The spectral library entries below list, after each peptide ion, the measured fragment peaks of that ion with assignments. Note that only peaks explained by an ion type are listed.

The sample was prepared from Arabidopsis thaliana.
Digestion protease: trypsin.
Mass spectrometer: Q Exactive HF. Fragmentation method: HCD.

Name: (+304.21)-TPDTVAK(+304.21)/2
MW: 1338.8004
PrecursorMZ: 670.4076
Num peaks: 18
213.087 5 int. PD
296.124 5 int. PDT-H2O
305.214 29 tag ion
314.135 10 int. PDT
378.267 25 a1+
406.262 100 b1+
413.203 4 int. PDTV
451.320 45 y1+
522.358 48 y2+
618.342 28 b3+
621.426 14 y3+
719.390 15 b4+
722.473 27 y4+
790.462 5 a5+
818.458 17 b5+
837.500 5 y5+
889.494 13 b6+
934.552 60 y6+
Certainty: 99%

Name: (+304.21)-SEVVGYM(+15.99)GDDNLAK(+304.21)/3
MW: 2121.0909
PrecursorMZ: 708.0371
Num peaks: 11
136.076 66 Imm-Y
305.214 30 tag ion
451.320 79 y1+
521.289 42 b2+
522.357 100 y2+
592.362 16 a3+
620.357 67 b3+
635.440 17 y3+
719.425 52 b4+
776.447 70 b5+
939.509 26 b6+
Certainty: 99%

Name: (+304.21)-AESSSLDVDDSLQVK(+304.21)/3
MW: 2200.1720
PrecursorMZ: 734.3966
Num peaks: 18
101.071 7 Imm-Q
102.055 12 Imm-E
187.108 7 int. DV-CO
201.123 6 int. SL
215.103 7 int. DV
305.214 19 tag ion
376.252 6 b1+
451.320 100 y1+
505.296 9 b2+
550.389 34 y2+
592.327 8 b3+
661.421 9 y3-NH3+
678.446 15 y3+
679.357 10 b4+
748.383 10 b5-H2O+
766.389 17 b5+
879.472 7 b6+
994.501 31 b7+
Certainty: 99%

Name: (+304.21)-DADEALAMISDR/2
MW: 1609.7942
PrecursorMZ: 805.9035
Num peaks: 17
102.056 18 Imm-E
112.087 8 Imm-R-NH3
158.092 10 y1-NH3+
175.119 100 y1+
305.214 28 tag ion
420.242 22 b1+
490.260 8 y4+
606.307 17 b3+
621.301 10 y5+
692.341 9 y6+
735.346 18 b4+
876.459 25 y8+
919.468 16 b6+
990.506 22 b7+
1005.502 59 y9+
1121.542 13 b8+
1191.566 54 y11+
Certainty: 99%

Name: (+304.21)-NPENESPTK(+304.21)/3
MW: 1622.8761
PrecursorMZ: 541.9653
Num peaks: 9
102.056 15 Imm-E
305.215 29 tag ion
325.214 13 y3++
419.258 100 b1+
451.320 65 y1+
552.368 32 y2+
645.353 34 b3+
649.421 37 y3+
759.397 12 b4+
Certainty: 99%

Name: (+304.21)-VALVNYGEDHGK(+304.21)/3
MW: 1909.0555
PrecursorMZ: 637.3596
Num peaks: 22
102.056 11 Imm-E
110.072 62 Imm-H
136.076 65 Imm-Y
214.119 6 int. VN
250.119 8 int. NY-CO
278.114 7 int. NY
305.214 40 tag ion
323.204 29 y3++
371.713 7 y4-H2O++
376.288 16 a1+
380.717 7 y4++
404.283 46 b1+
451.320 61 y1+
475.321 62 b2+
508.342 100 y2+
560.410 8 a3+
588.405 82 b3+
645.401 32 y3+
687.473 37 b4+
760.428 14 y4+
801.516 34 b5+
946.491 8 y6+
Certainty: 99%